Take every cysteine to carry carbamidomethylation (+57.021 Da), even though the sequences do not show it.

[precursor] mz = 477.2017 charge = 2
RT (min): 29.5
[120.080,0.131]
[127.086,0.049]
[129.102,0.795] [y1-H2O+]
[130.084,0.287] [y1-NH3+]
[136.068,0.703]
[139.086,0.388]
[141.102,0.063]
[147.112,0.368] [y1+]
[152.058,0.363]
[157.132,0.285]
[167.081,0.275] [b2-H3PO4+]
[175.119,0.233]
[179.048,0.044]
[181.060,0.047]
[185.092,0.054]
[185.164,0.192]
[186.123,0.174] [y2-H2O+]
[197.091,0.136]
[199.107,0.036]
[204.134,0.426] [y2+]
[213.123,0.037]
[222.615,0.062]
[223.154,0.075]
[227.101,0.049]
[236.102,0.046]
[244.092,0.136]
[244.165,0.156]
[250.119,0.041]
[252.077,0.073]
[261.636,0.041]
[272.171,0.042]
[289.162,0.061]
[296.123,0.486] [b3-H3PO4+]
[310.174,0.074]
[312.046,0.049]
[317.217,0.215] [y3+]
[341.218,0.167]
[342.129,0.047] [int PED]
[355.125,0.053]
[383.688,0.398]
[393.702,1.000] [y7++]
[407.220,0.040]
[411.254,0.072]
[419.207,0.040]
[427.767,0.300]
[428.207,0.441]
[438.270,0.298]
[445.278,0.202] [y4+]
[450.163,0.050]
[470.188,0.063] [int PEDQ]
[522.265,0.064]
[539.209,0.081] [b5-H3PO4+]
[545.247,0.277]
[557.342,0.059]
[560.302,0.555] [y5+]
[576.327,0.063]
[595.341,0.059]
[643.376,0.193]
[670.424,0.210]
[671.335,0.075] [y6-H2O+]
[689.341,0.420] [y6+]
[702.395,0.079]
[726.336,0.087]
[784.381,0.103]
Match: S[Phospho]PEDQLGK - confident, 99%
Chemical formula: C36H61N10O18P | Error: -1.5 ppm | Source protein: Protein TASOR (TASOR, Q9UK61) | Residues: 927-934 | Organism: Homo sapiens | Residues the ladder does not order: none

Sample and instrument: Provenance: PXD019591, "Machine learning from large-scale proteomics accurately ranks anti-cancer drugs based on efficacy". Organism(s): Homo sapiens. Experimental condition: material: cancer cell line. Proteolysis: trypsin. Acquisition was done on Q Exactive Plus.